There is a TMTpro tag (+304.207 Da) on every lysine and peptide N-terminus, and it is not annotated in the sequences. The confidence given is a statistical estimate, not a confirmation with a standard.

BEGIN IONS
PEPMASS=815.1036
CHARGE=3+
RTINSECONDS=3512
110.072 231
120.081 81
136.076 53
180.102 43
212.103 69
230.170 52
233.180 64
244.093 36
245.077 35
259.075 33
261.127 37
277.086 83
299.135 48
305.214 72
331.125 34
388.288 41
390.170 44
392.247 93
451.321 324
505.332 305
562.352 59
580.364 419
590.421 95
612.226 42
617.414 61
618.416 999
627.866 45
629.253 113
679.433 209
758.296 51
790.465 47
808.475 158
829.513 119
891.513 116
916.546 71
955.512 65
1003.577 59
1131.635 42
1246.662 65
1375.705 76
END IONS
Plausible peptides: {"SLLPNSSQDELM[Oxidation]EVEK": "very high, 99%"}
Modifications: oxidation on M12; Chemical formula: C92[13C]14H177N21[15N]4O37S; Monoisotopic mass: 2442.2809 Da; Explained intensity: 84%; Bond coverage: 14 of 15; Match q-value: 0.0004; Source protein: Serine/arginine repetitive matrix protein 2 (Srrm2, Q8BTI8); Protein positions: 1188-1203; Residues whose order the peaks leave open: P4-N5
Peak assignments:
451.321  y1+
580.364  y2+
679.433  y3+
808.475  y4+
955.512  y5+
392.247  b1+
505.332  b2+
618.416  b3+
829.513  b5+
916.546  b6+
1003.577  b7+
1131.635  b8+
1246.662  b9+
1375.705  b10+
562.352  y2-H2O+
790.465  y4-H2O+
891.513  y5-CH4SO+
590.421  a3+
212.103  internal PN
244.093  internal QD
245.077  internal DE
259.075  internal M[Oxidation]E-H2O
261.127  internal LM[Oxidation]
277.086  internal M[Oxidation]E
299.135  internal PNS
331.125  internal SQD
390.170  internal ELM[Oxidation]
629.253  internal PNSSQD
305.214  cleaved tag

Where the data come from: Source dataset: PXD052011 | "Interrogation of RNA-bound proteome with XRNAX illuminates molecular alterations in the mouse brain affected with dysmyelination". The analysed material came from Mus musculus. Sample details: material: whole brain. Peptides were generated by digestion with trypsin. The mass spectrometer used was Q Exactive HF-X, with HCD as the fragmentation method.